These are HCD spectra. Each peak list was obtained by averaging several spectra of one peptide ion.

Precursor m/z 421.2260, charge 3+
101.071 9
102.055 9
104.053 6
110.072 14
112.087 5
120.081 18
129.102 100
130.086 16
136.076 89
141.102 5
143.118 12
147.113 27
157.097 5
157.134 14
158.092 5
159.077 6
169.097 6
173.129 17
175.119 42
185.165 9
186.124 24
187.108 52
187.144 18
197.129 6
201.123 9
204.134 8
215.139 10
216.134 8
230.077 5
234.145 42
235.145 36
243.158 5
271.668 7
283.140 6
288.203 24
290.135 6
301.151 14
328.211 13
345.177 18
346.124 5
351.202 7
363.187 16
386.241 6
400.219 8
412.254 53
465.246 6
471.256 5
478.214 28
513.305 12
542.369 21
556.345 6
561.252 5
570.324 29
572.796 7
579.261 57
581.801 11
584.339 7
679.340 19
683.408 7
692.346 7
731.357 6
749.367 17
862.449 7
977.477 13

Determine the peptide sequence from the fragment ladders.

The neutral mass is 1260.656 Da for the 3+ precursor at m/z 421.2260.

y ions in order from the C-terminus, measured from water plus a proton (19.018):
y1 147.113: +128.095 = K
y2 234.145: +87.032 = S
y3 363.187: +129.042 = E
y4 478.214: +115.027 = D
y5 579.261: +101.047 = T
y6 692.346: +113.085 = L/I
y7 749.367: +57.021 = G
y8 862.449: +113.082 = L/I
y9 977.477: +115.028 = D
The whole peptide (MH+) lies 284.19 above the last y ion, matching a gap that could be K + R

b ions, from the N-terminus, starting at a proton (1.007):
b? 157.097: +156.090 = a gap that could be R, or G + V
b? 400.219: +243.122 = a gap that could be D + K, or R + S
b? 513.305: +113.086 = L/I
b? 570.324: +57.019 = G
b? 683.408: +113.084 = L/I

From b 157.097, y 977.477 and the neutral mass: 128.10 = K

What the steps support is [156.090 Da]KDLGLTDESK; they leave the rest open. L is written for L/I.

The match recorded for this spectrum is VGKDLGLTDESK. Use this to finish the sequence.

- VG: calculated 156.090, observed 156.090
Peptide mass: 1260.656 Da (calculated).

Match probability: 99%
What each peak is:
- y1, 147.113
- y2, 234.145
- y3, 363.187
- y4, 478.214
- y5, 579.261
- y5 2+, 290.135
- y6, 692.346
- y7, 749.367
- y8, 862.449
- y9, 977.477
- y11 2+, 581.801
- b2, 157.097
- b4, 400.219
- b5, 513.305
- b6, 570.324
- b7, 683.408
- y1-NH3, 130.086
- y2-H2O, 216.134
- y3-H2O, 345.177
- y5-H2O, 561.252
- y7-H2O, 731.357
- y11-H2O 2+, 572.796
- a2, 129.102
- internal GK, 186.124
- internal LT-CO, 187.144
- internal LT-H2O, 197.129
- internal LT, 215.139
- internal GKD, 301.151
- internal TDE, 346.124
- imm. E, 102.055